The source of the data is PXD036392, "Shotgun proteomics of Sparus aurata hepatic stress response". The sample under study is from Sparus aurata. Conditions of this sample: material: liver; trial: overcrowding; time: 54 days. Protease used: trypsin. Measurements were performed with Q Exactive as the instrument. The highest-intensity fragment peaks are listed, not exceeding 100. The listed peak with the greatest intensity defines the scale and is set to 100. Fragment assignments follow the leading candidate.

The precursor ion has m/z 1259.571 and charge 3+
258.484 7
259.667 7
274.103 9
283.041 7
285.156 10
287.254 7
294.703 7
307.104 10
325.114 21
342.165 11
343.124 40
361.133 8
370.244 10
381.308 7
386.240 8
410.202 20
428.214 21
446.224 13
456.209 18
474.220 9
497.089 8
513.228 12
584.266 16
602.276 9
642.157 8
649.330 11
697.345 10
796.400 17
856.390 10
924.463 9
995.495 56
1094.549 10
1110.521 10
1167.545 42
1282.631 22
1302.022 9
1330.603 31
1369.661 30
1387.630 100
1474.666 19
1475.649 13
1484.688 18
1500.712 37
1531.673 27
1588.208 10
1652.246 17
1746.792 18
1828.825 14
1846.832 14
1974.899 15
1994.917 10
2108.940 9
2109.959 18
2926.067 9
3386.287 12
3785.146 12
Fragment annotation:
mz,ion
1387.630,y12
995.495,y8
1167.545,y10
343.124,b4-H2O
1500.712,y13
1330.603,y11
1531.673,y26 2+
456.209,b5-H2O
796.400,y6
1652.246,y29 2+
1846.832,y16
1828.825,y16-H2O
446.224,a5
513.228,b6-H2O
649.330,y5
697.345,b8-H2O
1110.521,y9
1588.208,y27 2+
602.276,b7
474.220,b5
274.103,b3
924.463,y7
361.133,b4
First choice: EGSSIGAIDSNLDWSHNFTNMLGYGDAQFTELMR (prob. 0.90)
Elemental formula: C163H242N44O56S2
Calculated mass: 3775.6883 Da
Backbone bonds with an ion: 15 of 33
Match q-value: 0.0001
Taxon: Sparus aurata
Precursor neutral mass: 3775.691 Da